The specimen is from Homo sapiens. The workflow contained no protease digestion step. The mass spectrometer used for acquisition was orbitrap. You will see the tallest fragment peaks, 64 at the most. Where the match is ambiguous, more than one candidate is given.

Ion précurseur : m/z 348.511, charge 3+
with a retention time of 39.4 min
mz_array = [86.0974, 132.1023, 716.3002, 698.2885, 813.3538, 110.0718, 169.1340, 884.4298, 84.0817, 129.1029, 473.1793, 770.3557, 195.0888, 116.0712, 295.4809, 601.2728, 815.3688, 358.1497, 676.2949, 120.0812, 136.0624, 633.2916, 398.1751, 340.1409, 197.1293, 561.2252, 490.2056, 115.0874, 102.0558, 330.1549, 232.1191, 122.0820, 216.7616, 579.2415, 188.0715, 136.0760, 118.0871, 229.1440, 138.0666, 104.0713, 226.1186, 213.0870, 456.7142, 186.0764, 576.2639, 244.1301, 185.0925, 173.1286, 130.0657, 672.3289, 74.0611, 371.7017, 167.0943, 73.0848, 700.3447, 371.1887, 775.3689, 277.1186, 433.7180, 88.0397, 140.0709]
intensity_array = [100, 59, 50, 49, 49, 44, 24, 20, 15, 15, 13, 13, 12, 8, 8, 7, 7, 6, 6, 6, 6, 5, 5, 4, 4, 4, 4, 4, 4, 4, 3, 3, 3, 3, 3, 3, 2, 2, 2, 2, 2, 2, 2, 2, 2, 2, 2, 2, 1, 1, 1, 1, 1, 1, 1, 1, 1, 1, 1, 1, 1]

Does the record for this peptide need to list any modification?
No, there is none to report.

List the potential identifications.
1. HGYDKDPVL | 99%

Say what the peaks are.
132.1023 y1, 195.0888 b2, 358.1497 b3, 473.1793 b4, 601.2728 b5, 716.3002 b6, 813.3538 b7, 456.7142 b8++, 340.1409 b3-H2O, 698.2885 b6-H2O, 398.1751 b7-H2O++, 167.0943 a2, 330.1549 a3, 169.1340 int(PV-CO), 185.0925 int(DP-CO), 197.1293 int(PV), 213.0870 int(DP), 244.1301 int(DK), 84.0817 Imm-K-NH3, 86.0974 Imm-L/I, 88.0397 Imm-D, 110.0718 Imm-H, 136.0760 Imm-Y

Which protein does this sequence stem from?
NADH dehydrogenase [ubiquinone] 1 beta subcomplex subunit 11, mitochondrial (NDUFB11, Q9NX14), residues 74 to 82.

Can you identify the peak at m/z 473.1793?
The ion b4 accounts for m/z 473.1793: the first 4 residues (HGYD), charge 1+.